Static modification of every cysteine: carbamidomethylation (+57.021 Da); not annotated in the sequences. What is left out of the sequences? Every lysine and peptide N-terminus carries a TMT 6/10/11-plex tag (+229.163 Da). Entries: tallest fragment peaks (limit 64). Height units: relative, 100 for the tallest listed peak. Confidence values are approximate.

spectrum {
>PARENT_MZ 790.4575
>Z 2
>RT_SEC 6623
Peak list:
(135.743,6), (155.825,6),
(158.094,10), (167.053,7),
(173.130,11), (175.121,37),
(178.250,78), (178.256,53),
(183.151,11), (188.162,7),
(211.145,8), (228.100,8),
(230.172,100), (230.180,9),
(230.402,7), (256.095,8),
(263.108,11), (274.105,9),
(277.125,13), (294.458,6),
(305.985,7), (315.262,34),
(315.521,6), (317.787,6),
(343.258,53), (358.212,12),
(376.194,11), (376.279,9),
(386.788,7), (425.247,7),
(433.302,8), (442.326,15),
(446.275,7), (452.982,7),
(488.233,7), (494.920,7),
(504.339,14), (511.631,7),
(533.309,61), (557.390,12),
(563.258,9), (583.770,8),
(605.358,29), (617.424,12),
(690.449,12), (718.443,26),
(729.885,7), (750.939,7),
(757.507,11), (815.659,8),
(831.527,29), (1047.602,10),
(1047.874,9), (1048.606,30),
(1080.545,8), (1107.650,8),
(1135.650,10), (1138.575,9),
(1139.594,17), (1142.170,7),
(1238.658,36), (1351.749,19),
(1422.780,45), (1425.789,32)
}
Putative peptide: LVM(+31.99)LLTDSASIR
Match confidence: 0.90
Chemical formula: C65[13C]4H123N16[15N]O22S; Calculated mass: 1578.8854 Da; Error: +9.5 ppm; Share of listed intensity explained: 42%; Cleavages seen: 8 of 11; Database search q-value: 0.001; Measured neutral mass: 1578.900 Da
Ions assigned: 158.094 is y1-NH3+; 175.121 is y1+; 230.172 is cleaved tag; 256.095 is int DSA-H2O; 274.105 is int DSA; 315.262 is a1+; 343.258 is b1+; 358.212 is y3-NH3+; 376.194 is int VM(+31.99)L; 442.326 is b2+; 446.275 is y4+; 533.309 is y5+; 605.358 is b3+; 690.449 is a4+; 718.443 is b4+; 831.527 is b5+; 1047.602 is b7+

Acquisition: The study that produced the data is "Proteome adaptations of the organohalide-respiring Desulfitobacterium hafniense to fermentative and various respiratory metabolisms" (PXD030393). The sample was sourced from Desulfitobacterium hafniense DCB-2. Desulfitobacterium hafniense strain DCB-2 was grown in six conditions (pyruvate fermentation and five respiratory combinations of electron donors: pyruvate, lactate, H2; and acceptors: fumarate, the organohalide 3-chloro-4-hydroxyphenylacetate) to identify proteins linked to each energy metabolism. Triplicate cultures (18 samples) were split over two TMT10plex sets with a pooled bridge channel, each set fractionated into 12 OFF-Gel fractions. The sample: strain: DCB-2; material: cells; extract: OFF-Gel peptide fraction; fraction: 07. For digestion, trypsin was used. Measured on Orbitrap Fusion Lumos (HCD).